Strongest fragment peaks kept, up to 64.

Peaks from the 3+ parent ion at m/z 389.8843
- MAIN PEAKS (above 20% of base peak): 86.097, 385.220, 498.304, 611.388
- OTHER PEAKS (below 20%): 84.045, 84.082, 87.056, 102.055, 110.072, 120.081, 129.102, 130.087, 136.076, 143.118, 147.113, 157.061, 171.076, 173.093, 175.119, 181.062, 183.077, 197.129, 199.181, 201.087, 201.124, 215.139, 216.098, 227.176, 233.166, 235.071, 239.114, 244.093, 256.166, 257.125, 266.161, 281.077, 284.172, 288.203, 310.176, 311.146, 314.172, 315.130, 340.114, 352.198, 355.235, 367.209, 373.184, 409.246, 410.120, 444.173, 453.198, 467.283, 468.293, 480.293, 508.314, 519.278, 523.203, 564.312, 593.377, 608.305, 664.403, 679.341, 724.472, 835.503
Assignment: NEAEILLTHK (99%)
Chemical formula: C51H86N14O17
Bonds covered: 8 of 9
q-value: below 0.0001
Precursor neutral mass: 1166.631 Da
Order not shown by the fragments: N1-E2
Ions assigned: 147.113 (y1), 284.172 (y2), 385.220 (y3), 498.304 (y4), 611.388 (y5), 724.472 (y6), 244.093 (b2), 315.130 (b3), 444.173 (b4), 129.102 (y1-H2O), 130.087 (y1-NH3), 266.161 (y2-H2O), 367.209 (y3-H2O), 480.293 (y4-H2O), 593.377 (y5-H2O), 835.503 (y7-H2O), 87.056 (a1), 216.098 (a2), 173.093 (EA-CO internal), 183.077 (EA-H2O internal), 197.129 (LT-H2O internal), 199.181 (IL-CO internal), 201.087 (EA internal), 215.139 (LT internal), 227.176 (IL internal), 239.114 (TH internal), 314.172 (AEI internal), 352.198 (LTH internal), 84.045 (E-H2O immonium), 84.082 (K-NH3 immonium), 86.097 (L/I immonium), 102.055 (E immonium), 110.072 (H immonium)

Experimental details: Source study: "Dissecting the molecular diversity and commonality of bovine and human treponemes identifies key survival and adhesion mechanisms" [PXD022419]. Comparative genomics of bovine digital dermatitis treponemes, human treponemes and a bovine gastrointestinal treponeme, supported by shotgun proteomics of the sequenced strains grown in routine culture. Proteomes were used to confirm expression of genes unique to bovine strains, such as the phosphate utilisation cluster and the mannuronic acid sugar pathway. Sample conditions: organism: Treponema phagedenis; material: cell pellet. Proteins were subjected to digestion with trypsin. These spectra were measured on Q Exactive.